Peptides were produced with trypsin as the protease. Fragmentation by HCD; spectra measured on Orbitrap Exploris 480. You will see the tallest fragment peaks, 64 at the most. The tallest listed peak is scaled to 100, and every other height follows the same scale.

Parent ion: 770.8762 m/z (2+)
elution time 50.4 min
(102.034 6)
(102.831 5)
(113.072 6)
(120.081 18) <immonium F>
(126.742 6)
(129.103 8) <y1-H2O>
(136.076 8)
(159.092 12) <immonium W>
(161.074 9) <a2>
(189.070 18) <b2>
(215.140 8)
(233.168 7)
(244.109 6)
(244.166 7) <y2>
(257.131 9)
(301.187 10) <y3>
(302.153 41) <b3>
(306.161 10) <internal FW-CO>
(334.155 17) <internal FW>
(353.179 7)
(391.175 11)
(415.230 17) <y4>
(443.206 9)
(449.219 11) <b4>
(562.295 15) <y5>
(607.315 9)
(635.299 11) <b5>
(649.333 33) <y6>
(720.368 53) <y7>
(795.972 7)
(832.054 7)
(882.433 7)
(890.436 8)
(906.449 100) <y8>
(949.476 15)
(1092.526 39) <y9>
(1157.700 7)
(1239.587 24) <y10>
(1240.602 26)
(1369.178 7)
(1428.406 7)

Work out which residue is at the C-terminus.
It is lysine (K).

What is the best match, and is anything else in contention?
GMIFWWASFNGPK (99%)

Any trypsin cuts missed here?
No, none.

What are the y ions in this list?
y2, y3, y4, y5, y6, y7, y8, y9 and y10.

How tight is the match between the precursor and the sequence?
Error +3.0 ppm vs. calculated m/z 770.8739.